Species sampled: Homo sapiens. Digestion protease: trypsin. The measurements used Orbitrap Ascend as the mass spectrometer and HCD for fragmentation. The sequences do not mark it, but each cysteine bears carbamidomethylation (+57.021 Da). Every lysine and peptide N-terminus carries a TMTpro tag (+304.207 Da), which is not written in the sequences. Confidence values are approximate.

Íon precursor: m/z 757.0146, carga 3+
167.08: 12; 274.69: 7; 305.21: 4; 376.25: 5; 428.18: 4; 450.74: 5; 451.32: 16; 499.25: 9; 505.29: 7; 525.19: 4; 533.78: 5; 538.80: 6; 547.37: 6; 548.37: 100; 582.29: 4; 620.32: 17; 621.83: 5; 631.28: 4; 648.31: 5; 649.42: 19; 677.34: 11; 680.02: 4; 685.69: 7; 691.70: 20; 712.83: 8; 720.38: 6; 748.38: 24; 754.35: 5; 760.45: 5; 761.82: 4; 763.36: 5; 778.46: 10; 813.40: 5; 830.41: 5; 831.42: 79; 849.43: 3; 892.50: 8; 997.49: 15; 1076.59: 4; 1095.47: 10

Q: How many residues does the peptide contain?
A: 15 residues long.

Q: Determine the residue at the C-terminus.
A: K, lysine.

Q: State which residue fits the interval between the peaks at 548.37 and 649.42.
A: That is a gap of 101.05, so it matches threonine (T) (residue mass 101.05).

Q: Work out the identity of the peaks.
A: 274.69 -> y2^2+ | 305.21 -> tag ion | 376.25 -> b1 | 428.18 -> int PSNE | 451.32 -> y1 | 505.29 -> b2 | 538.80 -> y7^2+ | 548.37 -> y2 | 620.32 -> b3 | 621.83 -> y9-H3PO4^2+ | 649.42 -> y3 | 677.34 -> b4 | 720.38 -> a5 | 748.38 -> b5 | 760.45 -> y4-H2O | 778.46 -> y4 | 831.42 -> b6-H3PO4 | 892.50 -> y5 | 1076.59 -> y7 | 1095.47 -> b8-H3PO4

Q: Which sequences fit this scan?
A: AEDGAT(+79.97)PS(+79.97)PSNETPK
Confidence: secure